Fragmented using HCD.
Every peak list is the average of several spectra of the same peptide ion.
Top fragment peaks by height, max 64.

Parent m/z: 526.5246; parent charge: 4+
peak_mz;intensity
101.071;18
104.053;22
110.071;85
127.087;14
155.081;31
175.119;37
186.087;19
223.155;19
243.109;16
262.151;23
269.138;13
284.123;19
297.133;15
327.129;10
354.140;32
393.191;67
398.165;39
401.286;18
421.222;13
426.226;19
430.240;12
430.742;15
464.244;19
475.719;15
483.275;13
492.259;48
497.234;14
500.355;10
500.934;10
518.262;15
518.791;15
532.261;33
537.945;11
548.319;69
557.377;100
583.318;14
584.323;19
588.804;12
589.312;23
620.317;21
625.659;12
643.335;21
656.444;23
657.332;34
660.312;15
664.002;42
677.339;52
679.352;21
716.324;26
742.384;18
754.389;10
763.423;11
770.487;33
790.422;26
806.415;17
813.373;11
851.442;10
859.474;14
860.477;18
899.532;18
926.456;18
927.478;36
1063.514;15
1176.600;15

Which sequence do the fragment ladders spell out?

The precursor, m/z 526.5246 with charge state 4+, has neutral mass 2102.069 Da.

We read the y series from the C-terminus, starting from water plus a proton (19.018):
y1 175.119: +156.101 = R
y2 262.151: +87.032 = S
y3 393.191: +131.040 = M
y4 492.259: +99.068 = V
y5 620.317: +128.058 = Q
y6 677.339: +57.022 = G
y7 790.422: +113.083 = L/I
y8 927.478: +137.056 = H
From the final y ion to the full peptide (MH+): 1175.60 = residues left unassigned

b-ion series, N-terminus onward, starting at 1.007 (a proton):
b? 716.324: +715.317 = residues left unassigned
b? 813.373: +97.049 = P
b? 926.456: +113.083 = L/I
b? 1063.514: +137.058 = H
b? 1176.600: +113.086 = L/I

Result: <715.317>PLHLHLGQVMSR, incomplete where a mass is shown. I and L are not distinguished.

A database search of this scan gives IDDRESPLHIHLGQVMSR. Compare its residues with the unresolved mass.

The gap of 715.317 is IDDRES, calculated 715.314.
Total: 2102.069 Da calculated, 2102.069 Da from the precursor.

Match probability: 0.99
Assignments: [(101.071, "Imm-Q"), (104.053, "Imm-M"), (110.071, "Imm-H"), (175.119, "y1"), (186.087, "int. GQ"), (262.151, "y2"), (393.191, "y3"), (464.244, "y8(2+)"), (492.259, "y4"), (532.261, "b9(2+)"), (537.945, "b14(3+)"), (588.804, "b10(2+)"), (589.312, "y10(2+)"), (620.317, "y5"), (625.659, "y16(3+)"), (657.332, "b11(2+)"), (660.312, "y6-NH3"), (664.002, "y17(3+)"), (677.339, "y6"), (716.324, "b6"), (742.384, "b13(2+)"), (790.422, "y7"), (806.415, "b14(2+)"), (813.373, "b7"), (926.456, "b8"), (927.478, "y8"), (1063.514, "b9"), (1176.600, "b10")]